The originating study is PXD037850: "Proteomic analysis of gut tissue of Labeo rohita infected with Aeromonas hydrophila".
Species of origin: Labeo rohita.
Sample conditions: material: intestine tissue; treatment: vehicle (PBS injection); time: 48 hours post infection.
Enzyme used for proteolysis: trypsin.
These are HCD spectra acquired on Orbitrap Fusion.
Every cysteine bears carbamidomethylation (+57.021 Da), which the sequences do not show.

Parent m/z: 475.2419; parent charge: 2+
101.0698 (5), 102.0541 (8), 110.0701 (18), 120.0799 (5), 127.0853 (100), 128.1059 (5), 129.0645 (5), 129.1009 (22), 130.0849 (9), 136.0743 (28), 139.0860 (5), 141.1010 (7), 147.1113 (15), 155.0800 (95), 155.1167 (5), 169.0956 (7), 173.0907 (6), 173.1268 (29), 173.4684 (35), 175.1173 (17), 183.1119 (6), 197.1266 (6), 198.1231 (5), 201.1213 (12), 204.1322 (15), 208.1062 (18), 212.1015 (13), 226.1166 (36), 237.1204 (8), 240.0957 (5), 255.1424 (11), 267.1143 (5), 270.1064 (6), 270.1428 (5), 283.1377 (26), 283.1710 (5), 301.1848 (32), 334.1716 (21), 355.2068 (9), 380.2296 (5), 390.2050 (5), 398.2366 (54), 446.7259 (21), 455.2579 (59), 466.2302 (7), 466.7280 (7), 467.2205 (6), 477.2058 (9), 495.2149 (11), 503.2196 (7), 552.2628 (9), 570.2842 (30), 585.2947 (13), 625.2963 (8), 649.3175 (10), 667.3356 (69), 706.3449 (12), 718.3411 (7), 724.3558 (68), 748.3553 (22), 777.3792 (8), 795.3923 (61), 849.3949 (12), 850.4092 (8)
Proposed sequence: GPAGPN[+0.9840]GPPGK (confident, 99%)
Calculated monoisotopic mass: 948.4665 Da; Mass error: +2.9 ppm; Cleavages seen: 10 of 10; Precursor neutral mass: 948.469 Da
Labelled peaks: 101.0698 internal-AG-CO, 127.0853 a2+, 129.0645 internal-AG, 129.1009 y1-H2O+, 130.0849 y1-NH3+, 141.1010 internal-PA-CO, 147.1113 y1+, 155.0800 b2+, 169.0956 internal-PA, 198.1231 a3+, 204.1322 y2+, 208.1062 b3-H2O+, 226.1166 b3+, 255.1424 a4+, 270.1064 internal-GPN[+0.9840], 283.1377 b4+, 301.1848 y3+, 334.1716 y7++, 398.2366 y4+, 446.7259 y10++, 455.2579 y5+, 466.2302 precursor-H2O++, 466.7280 precursor-NH3++, 467.2205 a6+, 477.2058 b6-H2O+, 495.2149 b6+, 570.2842 y6+, 667.3356 y7+, 724.3558 y8+, 795.3923 y9+